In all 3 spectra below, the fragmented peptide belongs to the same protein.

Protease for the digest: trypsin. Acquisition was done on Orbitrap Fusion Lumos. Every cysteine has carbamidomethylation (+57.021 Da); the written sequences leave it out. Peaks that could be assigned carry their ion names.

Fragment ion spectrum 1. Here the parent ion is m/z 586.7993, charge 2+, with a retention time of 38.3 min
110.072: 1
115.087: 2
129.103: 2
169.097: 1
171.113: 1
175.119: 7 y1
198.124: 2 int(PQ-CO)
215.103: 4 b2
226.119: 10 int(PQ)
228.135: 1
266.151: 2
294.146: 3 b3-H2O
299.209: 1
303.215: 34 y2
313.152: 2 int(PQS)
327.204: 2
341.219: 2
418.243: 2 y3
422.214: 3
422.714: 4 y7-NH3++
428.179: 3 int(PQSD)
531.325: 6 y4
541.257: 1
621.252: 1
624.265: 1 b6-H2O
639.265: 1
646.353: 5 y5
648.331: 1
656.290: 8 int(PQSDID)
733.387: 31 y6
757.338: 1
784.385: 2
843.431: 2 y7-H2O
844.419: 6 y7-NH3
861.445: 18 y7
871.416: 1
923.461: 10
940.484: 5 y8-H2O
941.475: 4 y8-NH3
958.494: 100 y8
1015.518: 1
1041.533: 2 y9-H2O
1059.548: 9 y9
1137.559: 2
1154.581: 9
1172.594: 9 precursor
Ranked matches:
1) [Acetyl]-ATPQSDIDKR (confidence 0.99)

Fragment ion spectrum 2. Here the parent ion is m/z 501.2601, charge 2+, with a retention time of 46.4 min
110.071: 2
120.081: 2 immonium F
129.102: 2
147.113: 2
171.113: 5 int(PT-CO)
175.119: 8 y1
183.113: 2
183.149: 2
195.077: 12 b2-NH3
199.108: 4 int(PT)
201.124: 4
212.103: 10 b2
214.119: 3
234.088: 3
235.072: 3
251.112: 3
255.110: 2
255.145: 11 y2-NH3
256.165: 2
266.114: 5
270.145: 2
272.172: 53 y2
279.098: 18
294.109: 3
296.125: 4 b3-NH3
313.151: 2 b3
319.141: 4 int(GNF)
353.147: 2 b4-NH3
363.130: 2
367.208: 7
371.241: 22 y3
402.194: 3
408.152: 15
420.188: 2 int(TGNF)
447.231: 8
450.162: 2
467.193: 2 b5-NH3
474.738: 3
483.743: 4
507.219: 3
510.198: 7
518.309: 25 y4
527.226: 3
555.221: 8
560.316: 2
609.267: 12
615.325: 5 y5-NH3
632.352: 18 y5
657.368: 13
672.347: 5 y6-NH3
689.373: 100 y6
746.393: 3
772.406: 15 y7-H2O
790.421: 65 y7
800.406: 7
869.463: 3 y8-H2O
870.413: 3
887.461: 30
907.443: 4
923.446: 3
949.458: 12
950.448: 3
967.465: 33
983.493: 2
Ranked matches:
1) NPTGNFVPR (confidence 0.99)

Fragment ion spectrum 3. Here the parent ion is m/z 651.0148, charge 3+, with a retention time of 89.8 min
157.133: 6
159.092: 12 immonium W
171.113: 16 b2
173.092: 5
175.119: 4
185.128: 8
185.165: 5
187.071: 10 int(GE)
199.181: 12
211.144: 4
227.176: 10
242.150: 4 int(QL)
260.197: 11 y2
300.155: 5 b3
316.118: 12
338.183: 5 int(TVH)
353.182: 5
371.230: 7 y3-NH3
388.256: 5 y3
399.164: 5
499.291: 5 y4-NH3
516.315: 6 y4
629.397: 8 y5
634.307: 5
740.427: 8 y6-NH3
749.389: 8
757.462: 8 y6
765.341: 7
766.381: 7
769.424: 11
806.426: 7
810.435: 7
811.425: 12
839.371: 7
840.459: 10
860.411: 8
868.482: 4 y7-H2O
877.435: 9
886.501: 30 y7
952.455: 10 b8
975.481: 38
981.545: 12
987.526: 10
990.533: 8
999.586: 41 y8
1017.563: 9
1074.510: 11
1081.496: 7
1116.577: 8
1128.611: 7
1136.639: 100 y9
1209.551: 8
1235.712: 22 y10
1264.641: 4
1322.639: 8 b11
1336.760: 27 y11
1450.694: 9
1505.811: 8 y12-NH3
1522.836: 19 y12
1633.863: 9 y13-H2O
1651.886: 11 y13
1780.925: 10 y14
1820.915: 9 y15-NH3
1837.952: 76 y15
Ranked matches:
1) IGEEWTVHLEQLQQLK (confidence 0.99)

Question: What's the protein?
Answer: Alpha-1,4 glucan phosphorylase (g.41785, A0A1B6EN98, Cuerna arida).

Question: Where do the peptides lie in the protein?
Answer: ATPQSDIDKR (2-11), IGEEWTVHLEQLQQLK (508-523), NPTGNFVPR (594-602).

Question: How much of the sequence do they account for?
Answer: 35 out of 640 residues (5%).